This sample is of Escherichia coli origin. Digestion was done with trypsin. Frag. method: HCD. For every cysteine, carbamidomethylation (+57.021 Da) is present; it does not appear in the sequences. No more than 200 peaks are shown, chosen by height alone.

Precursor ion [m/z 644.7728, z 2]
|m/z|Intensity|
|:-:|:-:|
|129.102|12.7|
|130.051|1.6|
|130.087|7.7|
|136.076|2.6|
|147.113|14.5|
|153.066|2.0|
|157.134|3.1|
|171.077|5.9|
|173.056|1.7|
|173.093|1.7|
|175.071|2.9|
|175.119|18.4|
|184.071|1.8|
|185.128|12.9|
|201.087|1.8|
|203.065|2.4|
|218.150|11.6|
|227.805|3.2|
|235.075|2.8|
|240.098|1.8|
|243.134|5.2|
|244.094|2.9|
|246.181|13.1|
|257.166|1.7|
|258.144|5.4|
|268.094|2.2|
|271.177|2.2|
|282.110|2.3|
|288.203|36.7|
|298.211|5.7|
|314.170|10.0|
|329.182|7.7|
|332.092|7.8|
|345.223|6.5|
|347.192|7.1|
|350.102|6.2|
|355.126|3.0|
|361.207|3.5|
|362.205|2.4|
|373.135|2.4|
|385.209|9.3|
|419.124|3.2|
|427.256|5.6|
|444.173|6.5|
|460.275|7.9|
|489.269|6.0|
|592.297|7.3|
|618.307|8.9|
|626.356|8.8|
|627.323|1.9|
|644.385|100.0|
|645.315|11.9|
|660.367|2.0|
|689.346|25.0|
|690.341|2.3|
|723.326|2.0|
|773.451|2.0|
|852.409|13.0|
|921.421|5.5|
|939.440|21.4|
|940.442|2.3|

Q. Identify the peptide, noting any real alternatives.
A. DSM[+15.9949]SYAEQDVK [secure]

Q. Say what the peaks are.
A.
m/z 129.102: y1-18
m/z 130.087: y1-17
m/z 136.076: imm. Y
m/z 147.113: y1
m/z 175.071: a2
m/z 203.065: b2
m/z 246.181: y2
m/z 332.092: b3-18
m/z 350.102: b3
m/z 361.207: y3
m/z 373.135: b4-64
m/z 419.124: b4-18
m/z 444.173: internal AEQD
m/z 489.269: y4
m/z 618.307: y5
m/z 689.346: y6
m/z 852.409: y7
m/z 939.440: y8
m/z 940.442: y8 M+1